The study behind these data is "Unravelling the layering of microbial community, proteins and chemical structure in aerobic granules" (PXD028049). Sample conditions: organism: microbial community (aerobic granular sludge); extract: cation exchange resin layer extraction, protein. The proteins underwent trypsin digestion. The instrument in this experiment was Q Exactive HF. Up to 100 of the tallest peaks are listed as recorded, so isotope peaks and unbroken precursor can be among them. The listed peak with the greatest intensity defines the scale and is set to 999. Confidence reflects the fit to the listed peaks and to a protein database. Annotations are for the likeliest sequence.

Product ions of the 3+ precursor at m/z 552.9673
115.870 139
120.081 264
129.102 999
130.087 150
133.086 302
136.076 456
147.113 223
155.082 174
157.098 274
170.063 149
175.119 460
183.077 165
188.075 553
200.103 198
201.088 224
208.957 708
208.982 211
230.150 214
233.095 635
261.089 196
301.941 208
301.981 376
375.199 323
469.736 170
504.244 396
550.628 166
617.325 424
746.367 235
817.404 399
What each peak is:
m/z 175.119: y1 +R
m/z 375.199: y3 +AE
m/z 504.244: y4 +E
m/z 617.325: y5 +I
m/z 746.367: y6 +E
m/z 817.404: y7 +A
m/z 230.150: b2 +TK
Top candidate: TKIVAQAQAEIEAER, probability 0.99
Modified residues: none
Chemical formula: C70H121N21O25
Calculated mass: 1655.8842 Da
Precursor error: -2.5 ppm
Share of listed intensity explained: 26%
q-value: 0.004
Residues whose order the peaks leave open: T1-K2, I3-Q8, A13-E14